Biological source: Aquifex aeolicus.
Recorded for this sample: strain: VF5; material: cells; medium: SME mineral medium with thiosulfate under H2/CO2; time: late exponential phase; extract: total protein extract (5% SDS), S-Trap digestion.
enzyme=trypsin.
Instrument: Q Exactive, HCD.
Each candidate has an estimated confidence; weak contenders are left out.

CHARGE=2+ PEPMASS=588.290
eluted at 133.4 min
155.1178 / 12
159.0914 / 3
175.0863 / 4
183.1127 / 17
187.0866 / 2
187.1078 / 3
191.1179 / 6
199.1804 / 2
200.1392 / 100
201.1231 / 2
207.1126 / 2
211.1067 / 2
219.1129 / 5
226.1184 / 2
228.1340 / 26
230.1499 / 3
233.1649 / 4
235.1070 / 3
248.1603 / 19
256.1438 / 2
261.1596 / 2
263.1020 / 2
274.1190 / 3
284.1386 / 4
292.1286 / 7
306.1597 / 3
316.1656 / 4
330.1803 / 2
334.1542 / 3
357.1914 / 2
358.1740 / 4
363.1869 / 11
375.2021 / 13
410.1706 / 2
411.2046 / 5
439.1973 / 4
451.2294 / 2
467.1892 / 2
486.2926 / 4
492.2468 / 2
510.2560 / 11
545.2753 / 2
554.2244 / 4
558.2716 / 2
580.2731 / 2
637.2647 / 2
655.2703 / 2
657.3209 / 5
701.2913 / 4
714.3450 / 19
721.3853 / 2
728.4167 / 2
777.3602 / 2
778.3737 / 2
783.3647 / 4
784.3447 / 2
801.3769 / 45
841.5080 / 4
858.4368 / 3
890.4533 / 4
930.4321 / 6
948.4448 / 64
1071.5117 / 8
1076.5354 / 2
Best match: NLFSGFFDTK [confident]
Modifications: none; Monoisotopic mass: 1174.5659 Da; Intensity explained: 73%; Cleavages seen: 7 of 9; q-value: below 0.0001; Protein: Enolase-phosphatase E1 (mtnC, O67786); Protein positions: 145-154; Species: Aquifex aeolicus; Measured neutral mass: 1174.565 Da
Marked peaks:
- a2, 200.1392
- y8, 948.4448
- y7, 801.3769
- b2, 228.1340
- y2, 248.1603
- y6, 714.3450
- b3, 375.2021
- y3, 363.1869
- y4, 510.2560
- int. FSG, 292.1286
- y8-18, 930.4321
- y5, 657.3209
- int. FSGF, 439.1973
- int. LF-28, 233.1649
- y7-18, 783.3647
- b3-17, 358.1740
- y2-18, 230.1499
- int. FSG-18, 274.1190
- int. FS, 235.1070
- int. FS-28, 207.1126
- int. GFFD, 467.1892
- y4-18, 492.2468
- b3-18, 357.1914
- b2-17, 211.1067
- int. FFD, 410.1706
- y7-17, 784.3447
- int. LF, 261.1596
- int. FD, 263.1020